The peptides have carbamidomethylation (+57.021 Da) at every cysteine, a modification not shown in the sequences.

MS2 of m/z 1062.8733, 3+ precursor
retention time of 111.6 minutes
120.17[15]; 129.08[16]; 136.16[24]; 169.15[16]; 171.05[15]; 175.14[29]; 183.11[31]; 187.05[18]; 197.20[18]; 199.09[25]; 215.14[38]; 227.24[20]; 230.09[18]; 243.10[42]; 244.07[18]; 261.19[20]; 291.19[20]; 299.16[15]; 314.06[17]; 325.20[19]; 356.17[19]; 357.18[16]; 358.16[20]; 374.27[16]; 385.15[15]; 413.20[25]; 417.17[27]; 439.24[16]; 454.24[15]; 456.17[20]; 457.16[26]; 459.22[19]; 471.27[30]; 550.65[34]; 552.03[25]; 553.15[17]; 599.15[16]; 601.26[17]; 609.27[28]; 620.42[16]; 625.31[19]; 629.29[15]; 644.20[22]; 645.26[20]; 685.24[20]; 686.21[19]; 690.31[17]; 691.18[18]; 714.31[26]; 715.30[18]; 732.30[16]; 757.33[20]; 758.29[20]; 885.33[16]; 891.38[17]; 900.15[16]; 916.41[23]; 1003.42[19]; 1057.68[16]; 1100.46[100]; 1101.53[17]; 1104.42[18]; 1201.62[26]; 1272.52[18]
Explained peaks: imm. Y = 136.16; y1 = 175.14; a2 = 215.14; b2 = 243.10; b3 = 356.17; y3 = 417.17; b4-H2O = 439.24; b4 = 457.16; y10++ = 550.65; y11++ = 601.26; b6-H2O = 714.31; b6 = 732.30; y6 = 758.29; y8 = 916.41; y9 = 1003.42; y10 = 1100.46; y10 iso1 = 1101.53; y11 = 1201.62; y12 = 1272.52
Best candidate: ELLTQM(+15.99)GQLYGHVADELATPSSAILDIER
Match confidence: 99%
Close rivals: none
Modifications: oxidation on M6
Calculated monoisotopic mass: 3185.5914 Da
Mass error: +2.1 ppm
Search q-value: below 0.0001
Neutral mass: 3185.598 Da
Order not fixed by the main ion series: E1-L2, Q5-M6, G7-L17, S22-A23, I24-D26, I27-E28

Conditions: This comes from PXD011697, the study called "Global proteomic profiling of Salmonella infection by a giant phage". The origin of the sample is Salmonella phage SPN3US. Recorded for this sample: material: cells; medium: M9CA medium with glucose. Cleaved with trypsin. Measurements were performed with Orbitrap Fusion Lumos as the instrument. Fragments were measured at unit resolution, so match them within 0.5 m/z.